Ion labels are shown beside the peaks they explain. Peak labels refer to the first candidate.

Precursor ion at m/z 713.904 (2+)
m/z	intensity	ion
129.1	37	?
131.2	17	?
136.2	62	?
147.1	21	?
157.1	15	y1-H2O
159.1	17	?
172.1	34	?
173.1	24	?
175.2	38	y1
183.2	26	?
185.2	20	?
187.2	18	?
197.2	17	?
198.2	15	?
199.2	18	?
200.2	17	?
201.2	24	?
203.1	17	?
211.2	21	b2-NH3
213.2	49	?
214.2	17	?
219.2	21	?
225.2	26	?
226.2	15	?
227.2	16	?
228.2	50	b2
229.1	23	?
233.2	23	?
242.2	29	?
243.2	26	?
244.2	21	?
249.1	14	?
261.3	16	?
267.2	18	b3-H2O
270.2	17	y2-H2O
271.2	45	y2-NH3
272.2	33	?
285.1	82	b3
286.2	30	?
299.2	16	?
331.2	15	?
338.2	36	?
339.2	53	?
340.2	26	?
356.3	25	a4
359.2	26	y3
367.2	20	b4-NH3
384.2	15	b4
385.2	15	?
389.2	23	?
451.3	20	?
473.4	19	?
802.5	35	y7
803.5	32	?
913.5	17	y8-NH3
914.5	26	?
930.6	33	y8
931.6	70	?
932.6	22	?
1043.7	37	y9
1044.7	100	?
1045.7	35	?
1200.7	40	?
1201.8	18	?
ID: INGVLQNSELALR
Assignment confidence: confident, 99%
Molecular formula: C61H107N19O20 | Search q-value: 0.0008 | Protein match: Clathrin heavy chain (550716, A0A7M7RB98) | Measured neutral mass: 1425.793 Da | Cleavage: one end was not made by the enzyme | Order taken from the database: I1-N2, N7-L10, A11-L12

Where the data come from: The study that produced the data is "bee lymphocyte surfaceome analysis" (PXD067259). The sample derives from Apis mellifera. Hemolymph hemocytes pelleted, washed with EDTA-DPBS or EDTA-ABC, cell-surface shaving with trypsin 1 h at 37°C, supernatant further digested 16 h, Omix tip cleanup; nano LC (uPAC column) on Orbitrap Exploris 240, 60 min DDA shotgun. Recorded for this sample: material: hemocytes; extract: cell-surface tryptic shaving peptides. Proteolytic enzyme: trypsin. Acquisition: HCD on Orbitrap Exploris 240. Fragment masses are of low resolution, good to about 0.5 m/z.